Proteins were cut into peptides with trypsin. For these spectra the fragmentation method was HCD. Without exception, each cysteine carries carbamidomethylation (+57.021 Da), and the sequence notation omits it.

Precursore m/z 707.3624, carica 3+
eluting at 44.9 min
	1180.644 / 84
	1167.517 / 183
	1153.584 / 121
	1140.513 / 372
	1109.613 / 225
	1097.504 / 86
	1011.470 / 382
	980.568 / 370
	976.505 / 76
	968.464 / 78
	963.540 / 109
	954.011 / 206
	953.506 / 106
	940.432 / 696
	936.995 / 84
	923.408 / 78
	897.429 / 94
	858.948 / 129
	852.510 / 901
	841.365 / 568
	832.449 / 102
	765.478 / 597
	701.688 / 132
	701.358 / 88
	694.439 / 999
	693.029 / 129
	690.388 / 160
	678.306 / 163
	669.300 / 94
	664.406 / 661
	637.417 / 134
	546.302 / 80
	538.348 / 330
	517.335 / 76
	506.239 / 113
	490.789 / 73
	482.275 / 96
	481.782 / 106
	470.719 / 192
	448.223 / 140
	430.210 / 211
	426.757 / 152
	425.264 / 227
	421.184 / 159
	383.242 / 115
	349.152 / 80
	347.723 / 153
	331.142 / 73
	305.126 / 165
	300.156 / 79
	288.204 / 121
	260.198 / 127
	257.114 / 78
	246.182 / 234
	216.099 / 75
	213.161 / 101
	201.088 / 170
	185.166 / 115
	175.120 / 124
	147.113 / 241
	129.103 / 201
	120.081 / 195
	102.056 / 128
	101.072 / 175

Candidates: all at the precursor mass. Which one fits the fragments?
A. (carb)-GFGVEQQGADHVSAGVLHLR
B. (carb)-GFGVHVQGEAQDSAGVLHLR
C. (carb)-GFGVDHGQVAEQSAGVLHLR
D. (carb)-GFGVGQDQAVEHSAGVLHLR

Candidate C.

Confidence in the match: almost certain
Peak assignments:
mz,ion
175.120,y1
288.204,y2
425.264,y3
538.348,y4
637.417,y5
694.439,y6
347.723,y6^2
765.478,y7
383.242,y7^2
852.510,y8
426.757,y8^2
980.568,y9
490.789,y9^2
1109.613,y10
1180.644,y11
858.948,y16^2
936.995,y18^2
305.126,b3
841.365,b8
421.184,b8^2
940.432,b9
470.719,b9^2
1011.470,b10
506.239,b10^2
1140.513,b11
678.306,b13^2
963.540,y9-NH3
481.782,y9-H2O^2
482.275,y9-NH3^2
546.302,y10-H2O^2
923.408,b9-NH3
669.300,b13-H2O^2
701.358,parent-H2O^3
701.688,parent-NH3^3
185.166,internal VL-CO
201.088,internal AE
213.161,internal VL
216.099,internal QS
300.156,internal VAE
101.072,Q immonium
102.056,E immonium
120.081,F immonium